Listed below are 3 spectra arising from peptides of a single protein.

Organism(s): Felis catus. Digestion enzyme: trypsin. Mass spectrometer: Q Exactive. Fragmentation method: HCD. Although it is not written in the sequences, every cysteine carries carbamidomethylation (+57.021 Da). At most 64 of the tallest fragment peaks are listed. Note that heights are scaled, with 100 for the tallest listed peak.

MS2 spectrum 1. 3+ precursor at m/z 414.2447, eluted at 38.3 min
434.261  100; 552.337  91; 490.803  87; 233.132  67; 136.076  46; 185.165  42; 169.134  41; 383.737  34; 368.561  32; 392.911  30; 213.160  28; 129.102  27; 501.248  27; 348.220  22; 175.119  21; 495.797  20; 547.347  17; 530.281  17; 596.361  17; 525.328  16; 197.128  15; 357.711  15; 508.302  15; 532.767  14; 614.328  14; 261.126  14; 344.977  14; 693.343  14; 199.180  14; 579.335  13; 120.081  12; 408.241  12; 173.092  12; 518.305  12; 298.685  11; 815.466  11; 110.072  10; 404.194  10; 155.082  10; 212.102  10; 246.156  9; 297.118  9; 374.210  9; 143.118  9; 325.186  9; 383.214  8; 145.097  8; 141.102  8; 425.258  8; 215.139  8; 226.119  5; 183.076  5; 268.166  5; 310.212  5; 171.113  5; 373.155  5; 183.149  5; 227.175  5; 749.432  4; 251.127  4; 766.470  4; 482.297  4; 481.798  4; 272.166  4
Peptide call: M[Oxidation]LLTAVAPRPR
Chance of being right: 99%
Ion assignments: 143.118 int AV-CO, 145.097 int TA-CO, 155.082 int TA-H2O, 171.113 int AV, 173.092 int TA, 175.119 y1, 197.128 b2-CH4SO, 199.180 int LL-CO, 215.139 int LT, 227.175 int LL, 233.132 a2, 261.126 b2, 268.166 int VAP, 272.166 y2, 298.685 y5 2+, 310.212 b3-CH4SO, 348.220 y6 2+, 374.210 b3, 383.737 y7 2+, 392.911 precursor-CH4SO 3+, 408.241 precursor-H2O 3+, 425.258 y8-H2O 2+, 434.261 y8 2+, 481.798 y9-H2O 2+, 482.297 y9-NH3 2+, 490.803 y9 2+, 508.302 y4-NH3, 525.328 y4, 547.347 y10 2+, 579.335 y5-NH3, 596.361 y5, 749.432 y7-NH3, 766.470 y7

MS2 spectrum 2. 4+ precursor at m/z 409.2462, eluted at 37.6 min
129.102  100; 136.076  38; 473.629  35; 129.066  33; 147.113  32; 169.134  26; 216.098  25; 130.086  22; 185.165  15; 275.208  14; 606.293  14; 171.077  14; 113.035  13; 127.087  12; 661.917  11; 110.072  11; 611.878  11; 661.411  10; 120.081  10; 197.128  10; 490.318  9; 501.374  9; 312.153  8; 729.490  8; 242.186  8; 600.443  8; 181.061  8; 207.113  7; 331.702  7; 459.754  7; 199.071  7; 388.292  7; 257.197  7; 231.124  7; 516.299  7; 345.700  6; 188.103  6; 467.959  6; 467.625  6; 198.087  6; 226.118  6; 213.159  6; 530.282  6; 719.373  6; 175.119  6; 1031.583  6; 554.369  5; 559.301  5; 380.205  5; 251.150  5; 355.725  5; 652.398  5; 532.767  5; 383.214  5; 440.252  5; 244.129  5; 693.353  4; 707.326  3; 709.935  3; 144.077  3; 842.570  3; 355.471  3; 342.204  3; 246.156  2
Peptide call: TNPVDKHLEVLIKK
Chance of being right: 99%
Ion assignments: 110.072 Imm-H, 129.102 y1-H2O, 130.086 y1-NH3, 147.113 y1, 188.103 a2, 198.087 b2-H2O, 199.071 b2-NH3, 216.098 b2, 257.197 y2-H2O, 275.208 y2, 312.153 int PVD, 342.204 int LEV, 355.471 y12 4+, 388.292 y3, 440.252 int PVDK, 473.629 y12 3+, 490.318 y8 2+, 501.374 y4, 554.369 y9 2+, 600.443 y5, 611.878 y10 2+, 661.411 y11 2+, 661.917 y11 2+ 13C, 709.935 y12 2+, 729.490 y6, 842.570 y7

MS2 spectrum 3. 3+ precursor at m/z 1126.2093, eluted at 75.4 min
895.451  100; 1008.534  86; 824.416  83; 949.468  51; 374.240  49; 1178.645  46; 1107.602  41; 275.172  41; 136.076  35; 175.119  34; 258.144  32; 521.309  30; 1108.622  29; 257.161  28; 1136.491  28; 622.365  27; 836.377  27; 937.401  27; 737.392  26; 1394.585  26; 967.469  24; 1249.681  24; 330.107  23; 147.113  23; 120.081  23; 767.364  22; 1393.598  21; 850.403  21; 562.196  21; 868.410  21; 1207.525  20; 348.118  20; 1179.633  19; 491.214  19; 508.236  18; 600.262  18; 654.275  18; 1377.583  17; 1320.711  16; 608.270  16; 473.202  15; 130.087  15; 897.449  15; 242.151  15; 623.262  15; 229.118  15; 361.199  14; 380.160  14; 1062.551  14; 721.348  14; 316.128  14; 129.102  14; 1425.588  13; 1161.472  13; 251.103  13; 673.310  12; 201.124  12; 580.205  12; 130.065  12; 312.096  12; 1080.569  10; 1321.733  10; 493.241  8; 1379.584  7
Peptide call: EVFDYLTVLQCCPTSDGAAAAVLASDTFVQK
Chance of being right: 99%
Ion assignments: 120.081 Imm-F, 129.102 y1-H2O, 130.087 y1-NH3, 136.076 Imm-Y, 147.113 y1, 201.124 a2, 229.118 b2, 242.151 int LQ, 257.161 y2-H2O, 258.144 y2-NH3, 275.172 y2, 374.240 y3, 473.202 b4-H2O, 491.214 b4, 521.309 y4, 622.365 y5, 654.275 b5, 737.392 y6, 767.364 b6, 824.416 y7, 850.403 b7-H2O, 868.410 b7, 895.451 y8, 949.468 b8-H2O, 967.469 b8, 1008.534 y9, 1062.551 b9-H2O, 1080.569 b9, 1107.602 y10, 1178.645 y11, 1249.681 y12, 1320.711 y13

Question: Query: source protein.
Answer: Sterol carrier protein 2 (SCP2, A0ABI7ZBT2).

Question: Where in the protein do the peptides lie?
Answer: MLLTAVAPRPR (1-11), TNPVDKHLEVLIKK (155-168), EVFDYLTVLQCCPTSDGAAAAVLASDTFVQK (232-262).

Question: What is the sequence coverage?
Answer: The covered part amounts to 56 of 562 residues (10%).